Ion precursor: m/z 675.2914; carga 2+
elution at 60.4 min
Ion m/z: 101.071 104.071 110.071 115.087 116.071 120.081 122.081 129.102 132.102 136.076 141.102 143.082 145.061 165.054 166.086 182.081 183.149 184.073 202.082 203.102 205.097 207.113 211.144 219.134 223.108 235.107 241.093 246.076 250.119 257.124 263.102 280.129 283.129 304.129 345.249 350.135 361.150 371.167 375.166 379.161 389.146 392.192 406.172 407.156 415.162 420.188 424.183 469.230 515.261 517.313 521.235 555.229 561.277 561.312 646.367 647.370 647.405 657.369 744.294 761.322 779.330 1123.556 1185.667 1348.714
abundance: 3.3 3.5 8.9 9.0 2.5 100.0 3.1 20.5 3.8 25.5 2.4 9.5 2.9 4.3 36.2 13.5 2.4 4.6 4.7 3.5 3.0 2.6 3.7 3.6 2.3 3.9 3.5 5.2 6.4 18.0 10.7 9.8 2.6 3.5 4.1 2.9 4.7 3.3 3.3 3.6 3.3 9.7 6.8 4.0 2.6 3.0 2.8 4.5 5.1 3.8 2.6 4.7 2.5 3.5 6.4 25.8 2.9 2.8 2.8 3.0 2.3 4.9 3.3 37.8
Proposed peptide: AANYTNGSFGSNF, probability 99%
Modified residues: none
Calculated monoisotopic mass: 1348.5684 Da
Error: -0.1 ppm
Matched intensity: 55%
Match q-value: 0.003
Source protein: Probable ATP-dependent RNA helicase DDX5 (DDX5, P17844)
Taxon: Homo sapiens
Order taken from the database: N6-S8, G10-S11
Marked peaks: 166.086 y1 +F | 280.129 y2 +N | 424.183 y4 +GS | 143.082 b2 +AA | 257.124 b3 +N | 420.188 b4 +Y | 521.235 b5 +T | 779.330 b8 +NGS | 263.102 y2-NH3 | 350.135 y3-NH3 | 406.172 y4-H2O | 407.156 y4-NH3 | 761.322 b8-H2O | 115.087 a2 | 392.192 a4 | 145.061 internal GS | 184.073 internal SN-H2O | 202.082 internal SN | 205.097 internal FG | 207.113 internal SF-CO | 235.107 internal SF | 361.150 internal NYT-H2O | 379.161 internal NYT | 120.081 Imm-F | 136.076 Imm-Y

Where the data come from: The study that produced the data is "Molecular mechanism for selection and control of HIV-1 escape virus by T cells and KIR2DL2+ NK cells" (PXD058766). Species listed for the study: Homo sapiens and Human immunodeficiency virus 1. Conditions of this sample: strain: CD4.221-C*12:02; material: B lymphoblastoid cells; treatment: HIV-1 NL4-3 PolV472A infection; genotype: virus Pol V472A mutant; time: 3 days post infection; extract: HLA class I peptides (W6/32 immunoprecipitation); fraction: odd fraction pool. Take into account that no protease digestion was applied to these peptides. Instrument used: Q Exactive HF.